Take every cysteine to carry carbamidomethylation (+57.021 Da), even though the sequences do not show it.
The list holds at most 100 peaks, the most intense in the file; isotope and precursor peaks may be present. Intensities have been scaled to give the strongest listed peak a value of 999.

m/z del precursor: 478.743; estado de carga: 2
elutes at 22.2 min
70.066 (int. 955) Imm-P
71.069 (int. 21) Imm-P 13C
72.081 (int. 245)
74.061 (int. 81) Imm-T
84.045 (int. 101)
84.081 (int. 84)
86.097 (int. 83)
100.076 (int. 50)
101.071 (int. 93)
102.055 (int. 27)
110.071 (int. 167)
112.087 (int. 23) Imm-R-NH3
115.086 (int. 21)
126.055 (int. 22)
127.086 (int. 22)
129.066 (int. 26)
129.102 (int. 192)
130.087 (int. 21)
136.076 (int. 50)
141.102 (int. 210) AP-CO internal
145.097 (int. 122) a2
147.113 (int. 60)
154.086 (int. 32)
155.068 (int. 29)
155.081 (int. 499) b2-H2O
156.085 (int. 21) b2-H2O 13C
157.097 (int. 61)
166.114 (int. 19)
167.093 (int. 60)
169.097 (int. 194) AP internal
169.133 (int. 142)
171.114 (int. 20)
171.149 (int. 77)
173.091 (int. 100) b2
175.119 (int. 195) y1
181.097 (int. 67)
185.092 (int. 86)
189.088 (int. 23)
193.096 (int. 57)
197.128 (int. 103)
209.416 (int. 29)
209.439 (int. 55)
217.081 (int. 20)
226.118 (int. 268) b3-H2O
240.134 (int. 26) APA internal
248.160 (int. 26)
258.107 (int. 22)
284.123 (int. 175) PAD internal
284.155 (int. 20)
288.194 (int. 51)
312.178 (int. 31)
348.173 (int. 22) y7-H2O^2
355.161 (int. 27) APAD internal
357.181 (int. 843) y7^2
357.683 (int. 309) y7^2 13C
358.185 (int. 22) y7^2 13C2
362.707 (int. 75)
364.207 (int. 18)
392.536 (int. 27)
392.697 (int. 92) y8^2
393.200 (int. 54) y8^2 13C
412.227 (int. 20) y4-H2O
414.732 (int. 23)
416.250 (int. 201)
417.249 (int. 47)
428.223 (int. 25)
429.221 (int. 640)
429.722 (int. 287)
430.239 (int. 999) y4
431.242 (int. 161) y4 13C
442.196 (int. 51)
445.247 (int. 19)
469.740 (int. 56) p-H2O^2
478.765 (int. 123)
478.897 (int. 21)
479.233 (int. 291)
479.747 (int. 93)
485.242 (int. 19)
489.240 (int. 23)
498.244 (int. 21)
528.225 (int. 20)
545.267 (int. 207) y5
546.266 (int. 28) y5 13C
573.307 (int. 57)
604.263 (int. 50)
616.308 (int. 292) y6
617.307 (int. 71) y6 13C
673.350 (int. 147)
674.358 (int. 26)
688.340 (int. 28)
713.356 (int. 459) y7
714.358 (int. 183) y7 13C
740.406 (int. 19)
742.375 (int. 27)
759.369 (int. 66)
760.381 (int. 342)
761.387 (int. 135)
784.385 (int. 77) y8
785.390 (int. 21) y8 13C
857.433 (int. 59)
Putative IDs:
1. ATAPADPASR (prob. 99%)
Mods: none; Chemical formula: C39H65N13O15; Explained intensity: 56%; Protein match: Phosphatidylinositol 3-and 4-kinase (RAM_23745, A0A9R0U9W9); Position in protein: 2-11; Protein's organism: Amycolatopsis mediterranei; Precursor neutral mass: 955.471 Da; Residues whose order the peaks leave open: A1-T2, P7-S9
Likely also present: VPSGAEPATK (2+), giving y1 147.113, b2 197.128, y2 248.160, y4 416.250, y7 673.350, y8 760.381, y9 857.433

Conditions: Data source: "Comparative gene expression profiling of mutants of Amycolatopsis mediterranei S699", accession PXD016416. Sample from Amycolatopsis mediterranei S699. Cells lysed in SDS/DTT buffer with heat-freeze cycles and bead beating, acetone/TCA precipitation, trypsin digestion (in-solution or in-gel), nanoLC C18 reversed-phase with data-dependent MS/MS on an Orbitrap. Conditions of this sample: material: cells. Enzyme: trypsin. Note that the instrument was Q Exactive.